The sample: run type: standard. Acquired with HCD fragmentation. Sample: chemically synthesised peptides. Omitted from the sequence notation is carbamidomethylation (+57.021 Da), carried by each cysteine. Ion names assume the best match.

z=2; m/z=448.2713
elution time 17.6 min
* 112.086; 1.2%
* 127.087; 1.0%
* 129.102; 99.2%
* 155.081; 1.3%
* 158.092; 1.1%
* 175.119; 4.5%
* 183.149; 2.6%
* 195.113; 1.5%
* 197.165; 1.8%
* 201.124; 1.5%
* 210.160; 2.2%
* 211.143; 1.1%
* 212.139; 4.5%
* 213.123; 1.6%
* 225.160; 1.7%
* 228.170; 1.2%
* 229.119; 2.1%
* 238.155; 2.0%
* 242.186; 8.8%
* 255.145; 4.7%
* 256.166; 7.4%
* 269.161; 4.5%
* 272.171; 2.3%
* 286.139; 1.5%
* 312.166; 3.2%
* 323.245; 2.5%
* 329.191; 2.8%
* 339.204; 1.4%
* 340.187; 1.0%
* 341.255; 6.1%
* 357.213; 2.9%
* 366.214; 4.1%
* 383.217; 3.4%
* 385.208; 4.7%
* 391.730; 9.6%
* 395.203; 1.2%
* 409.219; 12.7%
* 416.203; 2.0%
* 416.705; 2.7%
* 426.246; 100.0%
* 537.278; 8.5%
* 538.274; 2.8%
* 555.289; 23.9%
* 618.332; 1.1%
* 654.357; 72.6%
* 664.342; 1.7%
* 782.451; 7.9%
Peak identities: R-NH3 immonium = 112.086; int. PG-CO = 127.087; int. PG = 155.081; y1-NH3 = 158.092; y1 = 175.119; int. VE-CO = 201.124; b2-NH3 = 225.160; int. KV = 228.170; int. VE = 229.119; b2 = 242.186; y2-NH3 = 255.145; y2 = 272.171; y3-NH3 = 312.166; b3-H2O = 323.245; y3 = 329.191; int. KVE-H2O = 339.204; b3 = 341.255; int. KVE = 357.213; y7-NH3 2+ = 383.217; y7 2+ = 391.730; y4-NH3 = 409.219; y4 = 426.246; y5-H2O = 537.278; y5 = 555.289; y6 = 654.357; y7 = 782.451
Sequence: IKVEPGPR 99%
PTMs: none
Formula: C40H70N12O11
Backbone bonds with an ion: 7 of 7
Measured neutral mass: 894.528 Da
Order taken from the database: none